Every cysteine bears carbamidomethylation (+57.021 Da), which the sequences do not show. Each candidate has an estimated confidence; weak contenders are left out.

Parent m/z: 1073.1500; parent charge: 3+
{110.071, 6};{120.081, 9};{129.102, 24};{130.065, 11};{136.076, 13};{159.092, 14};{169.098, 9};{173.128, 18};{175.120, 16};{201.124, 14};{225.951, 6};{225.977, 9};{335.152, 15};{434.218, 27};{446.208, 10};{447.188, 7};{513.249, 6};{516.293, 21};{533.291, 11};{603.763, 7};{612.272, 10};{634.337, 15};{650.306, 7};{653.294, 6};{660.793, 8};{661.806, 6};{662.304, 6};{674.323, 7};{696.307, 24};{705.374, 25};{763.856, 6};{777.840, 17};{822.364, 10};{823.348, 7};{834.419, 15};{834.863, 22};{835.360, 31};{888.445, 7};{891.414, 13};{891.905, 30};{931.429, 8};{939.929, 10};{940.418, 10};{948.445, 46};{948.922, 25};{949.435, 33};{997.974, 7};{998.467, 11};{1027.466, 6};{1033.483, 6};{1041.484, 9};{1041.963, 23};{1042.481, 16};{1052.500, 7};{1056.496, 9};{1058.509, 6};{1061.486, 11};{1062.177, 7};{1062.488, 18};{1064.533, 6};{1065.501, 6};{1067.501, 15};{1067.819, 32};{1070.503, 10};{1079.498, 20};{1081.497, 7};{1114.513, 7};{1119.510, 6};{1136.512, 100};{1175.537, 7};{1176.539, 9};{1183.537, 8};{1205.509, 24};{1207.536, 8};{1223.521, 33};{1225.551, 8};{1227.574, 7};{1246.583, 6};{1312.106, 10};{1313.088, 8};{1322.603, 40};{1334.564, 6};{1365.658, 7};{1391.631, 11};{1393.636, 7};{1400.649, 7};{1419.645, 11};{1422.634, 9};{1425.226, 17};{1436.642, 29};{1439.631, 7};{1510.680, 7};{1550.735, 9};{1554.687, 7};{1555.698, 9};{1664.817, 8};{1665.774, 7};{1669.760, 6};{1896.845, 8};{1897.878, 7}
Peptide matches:
* VEFHHGDQWSPAYNLNWGMNEATVVCR, probability 99%
Elemental formula: C142H201N41O42S2 | Cleavages seen: 21 of 26 | Precursor neutral mass: 3216.428 Da | Order not fixed by the main ion series: V1-H4, G6-D7, Q8-W9
Assigned peaks:
1136.512	b9
948.445	y8
1322.603	y11
1223.521	b10
949.435	y16++
835.360	b14++ iso1
1436.642	y12
434.218	y3
705.374	y6
1205.509	b10-H2O
696.307	b12++
834.863	b14++
1079.498	y9
1062.488	y9-NH3
777.840	b13++
175.120	y1
335.152	y2
634.337	y5
834.419	y7
201.124	a2
159.092	imm W
136.076	imm Y
891.414	b15++
533.291	y4
998.467	y17++ iso1
1391.631	b12
1061.486	y9-H2O
939.929	b16-NH3++
940.418	y16-H2O++
446.208	internal-PAYN
822.364	b7
612.272	b10++
1555.698	b13 iso1
169.098	internal-PA
1041.484	b17++
120.081	imm F
660.793	b11++
931.429	y8-NH3
1897.878	y16
603.763	b10-NH3++
650.306	b5
997.974	y17++
1554.687	b13
662.304	y11++ iso1
1119.510	y10-NH3
1334.564	b23-NH3++
653.294	y11-NH3++
110.071	imm H
661.806	y11++
513.249	b4

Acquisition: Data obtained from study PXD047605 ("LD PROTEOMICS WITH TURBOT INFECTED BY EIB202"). The sample was obtained from Scophthalmus maximus. The proteins were cleaved with trypsin. Run on Q Exactive HF, fragmented with HCD.